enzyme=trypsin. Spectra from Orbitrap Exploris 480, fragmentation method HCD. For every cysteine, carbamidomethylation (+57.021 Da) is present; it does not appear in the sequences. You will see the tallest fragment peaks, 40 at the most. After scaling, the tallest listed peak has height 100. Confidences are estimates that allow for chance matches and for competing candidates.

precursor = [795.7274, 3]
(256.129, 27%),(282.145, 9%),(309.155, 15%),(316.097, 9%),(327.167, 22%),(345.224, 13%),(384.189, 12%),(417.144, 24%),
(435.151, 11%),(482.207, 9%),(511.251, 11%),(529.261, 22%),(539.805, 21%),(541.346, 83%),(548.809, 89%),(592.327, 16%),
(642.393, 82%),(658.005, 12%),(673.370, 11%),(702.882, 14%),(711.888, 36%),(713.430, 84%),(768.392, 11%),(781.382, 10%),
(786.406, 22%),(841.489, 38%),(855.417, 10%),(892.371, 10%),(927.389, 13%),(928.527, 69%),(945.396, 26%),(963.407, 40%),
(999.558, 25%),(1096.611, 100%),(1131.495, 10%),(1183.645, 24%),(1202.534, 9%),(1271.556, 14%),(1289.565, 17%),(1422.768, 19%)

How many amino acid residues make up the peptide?
The peptide is 25 residues long.

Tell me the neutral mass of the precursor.
The value is 2384.160 Da, the product of (m/z − 1.00728) and 3.

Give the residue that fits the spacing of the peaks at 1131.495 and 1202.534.
The separation is 71.039, consistent with alanine (A) at residue mass 71.037.

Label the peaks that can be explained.
mz,ion
345.224,y3 +AVR
541.346,y5 +PV
642.393,y6 +T
713.430,y7 +A
841.489,y8 +Q
928.527,y9 +S
999.558,y10 +A
1096.611,y11 +P
548.809,y11^2
1183.645,y12 +S
592.327,y12^2
1422.768,y15 +PAA
711.888,y15^2
435.151,b4
892.371,b9
963.407,b10 +A
1131.495,b12 +PA
1202.534,b13 +A
1289.565,b14 +S
539.805,y11-H2O^2
702.882,y15-H2O^2
316.097,b3-H2O
417.144,b4-H2O
945.396,b10-H2O
1271.556,b14-H2O
256.129,int(ASP)
327.167,int(SAAP)
384.189,int(PASQ)
529.261,int(PTTSAA)

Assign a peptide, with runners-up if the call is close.
MDSTPTTSAAPAASPASQATPVAVR
Probability correct: 0.99
Close rivals: -

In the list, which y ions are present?
y3, y5, y6, y7, y8, y9, y10, y11, y12 and y15.

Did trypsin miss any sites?
No site was missed.

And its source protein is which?
Iron-sulfur cluster assembly accessory protein (HNV28_07690, A0A7Y4MPT8), residues 1 to 25; number of other genes with the same peptide: 1.